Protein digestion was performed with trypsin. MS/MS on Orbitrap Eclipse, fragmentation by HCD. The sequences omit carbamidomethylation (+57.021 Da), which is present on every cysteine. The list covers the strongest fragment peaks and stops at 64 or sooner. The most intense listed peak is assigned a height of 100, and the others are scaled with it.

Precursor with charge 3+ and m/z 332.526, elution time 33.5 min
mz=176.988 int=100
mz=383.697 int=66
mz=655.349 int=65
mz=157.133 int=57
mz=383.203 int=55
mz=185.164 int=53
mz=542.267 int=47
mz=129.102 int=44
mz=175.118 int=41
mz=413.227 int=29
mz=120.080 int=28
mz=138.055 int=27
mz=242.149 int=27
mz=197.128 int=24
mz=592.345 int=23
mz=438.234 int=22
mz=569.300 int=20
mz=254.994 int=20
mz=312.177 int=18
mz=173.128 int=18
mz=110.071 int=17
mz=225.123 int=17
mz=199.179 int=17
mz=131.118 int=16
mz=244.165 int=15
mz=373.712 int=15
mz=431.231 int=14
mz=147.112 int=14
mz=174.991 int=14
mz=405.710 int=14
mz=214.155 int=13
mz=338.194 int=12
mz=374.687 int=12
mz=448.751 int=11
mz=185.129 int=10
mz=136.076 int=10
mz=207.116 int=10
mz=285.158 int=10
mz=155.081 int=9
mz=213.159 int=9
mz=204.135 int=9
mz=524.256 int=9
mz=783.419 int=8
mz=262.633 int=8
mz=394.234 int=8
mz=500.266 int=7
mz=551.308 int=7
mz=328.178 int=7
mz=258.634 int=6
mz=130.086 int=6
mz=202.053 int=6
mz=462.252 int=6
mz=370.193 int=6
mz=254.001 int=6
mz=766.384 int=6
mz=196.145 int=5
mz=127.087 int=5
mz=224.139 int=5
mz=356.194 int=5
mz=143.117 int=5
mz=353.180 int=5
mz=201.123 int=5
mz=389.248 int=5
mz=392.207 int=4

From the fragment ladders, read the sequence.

The precursor at m/z 332.526, charge 3+, has a neutral mass of 994.556 Da.

Here is the y series, read from the C-terminus and starting from water plus a proton (19.018):
y1 175.118: +156.100 = R
y2 312.177: +137.059 = H
y3 413.227: +101.050 = T
y4 542.267: +129.040 = E
y5 655.349: +113.082 = L/I
Final y -> MH+: 340.21 = a stretch that the mass alone does not identify

From these steps alone: {340.21}LETHR. I and L are not distinguished.

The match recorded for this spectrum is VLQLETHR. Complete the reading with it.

340.21 Da is VLQ, whose residues add up to 340.211.
Total: 994.556 Da calculated, 994.556 Da from the precursor.

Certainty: almost certain
Explained peaks: 383.697 -> y6-NH3++; 655.349 -> y5; 383.203 -> y6-H2O++; 185.164 -> a2; 542.267 -> y4; 175.118 -> y1; 413.227 -> y3; 312.177 -> y2; 110.071 -> imm. H; 448.751 -> y7++; 207.116 -> y3++; 213.159 -> b2; 524.256 -> y4-H2O; 262.633 -> y4-H2O++; 328.178 -> y5++; 766.384 -> y6-NH3; 392.207 -> y6++